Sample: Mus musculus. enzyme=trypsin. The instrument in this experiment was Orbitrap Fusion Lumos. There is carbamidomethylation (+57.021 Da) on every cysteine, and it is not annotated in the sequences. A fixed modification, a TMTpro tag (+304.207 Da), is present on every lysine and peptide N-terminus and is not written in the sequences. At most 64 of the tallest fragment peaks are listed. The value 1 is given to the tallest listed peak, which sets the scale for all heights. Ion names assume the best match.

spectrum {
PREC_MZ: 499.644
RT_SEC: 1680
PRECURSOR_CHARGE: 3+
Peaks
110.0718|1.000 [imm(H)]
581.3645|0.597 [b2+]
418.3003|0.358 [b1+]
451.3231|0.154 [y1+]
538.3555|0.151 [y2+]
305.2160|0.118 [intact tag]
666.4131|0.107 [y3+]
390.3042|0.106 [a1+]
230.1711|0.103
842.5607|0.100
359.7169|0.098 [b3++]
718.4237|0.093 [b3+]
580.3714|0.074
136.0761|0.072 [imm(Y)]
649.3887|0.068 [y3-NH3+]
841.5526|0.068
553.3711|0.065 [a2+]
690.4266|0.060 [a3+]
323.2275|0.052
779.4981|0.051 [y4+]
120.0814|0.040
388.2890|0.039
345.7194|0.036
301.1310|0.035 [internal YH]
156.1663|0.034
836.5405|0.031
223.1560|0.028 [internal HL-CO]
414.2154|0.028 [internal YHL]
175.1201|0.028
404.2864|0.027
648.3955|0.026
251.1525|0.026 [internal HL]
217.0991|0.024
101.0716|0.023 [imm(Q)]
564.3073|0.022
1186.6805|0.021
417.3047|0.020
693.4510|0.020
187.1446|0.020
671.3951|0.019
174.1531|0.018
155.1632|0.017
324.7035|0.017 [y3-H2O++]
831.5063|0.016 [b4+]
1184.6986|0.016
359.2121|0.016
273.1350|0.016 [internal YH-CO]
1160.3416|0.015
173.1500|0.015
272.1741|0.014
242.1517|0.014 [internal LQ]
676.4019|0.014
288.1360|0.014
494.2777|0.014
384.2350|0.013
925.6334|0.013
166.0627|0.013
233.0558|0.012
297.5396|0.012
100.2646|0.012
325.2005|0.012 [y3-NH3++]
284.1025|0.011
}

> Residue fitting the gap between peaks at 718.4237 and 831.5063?
Spacing 113.0826 -> leucine or isoleucine (L/I), residue mass 113.0841.

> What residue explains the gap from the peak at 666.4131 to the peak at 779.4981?
The residue mass of leucine or isoleucine (L/I) is 113.0841, which matches the gap of 113.0850.

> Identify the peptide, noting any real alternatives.
1) IYHLQSK - confident

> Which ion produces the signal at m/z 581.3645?
The peak at m/z 581.3645 is the ion b2+, which here means the first 2 residues (IY), charge 1+.

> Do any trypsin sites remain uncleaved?
No site was missed.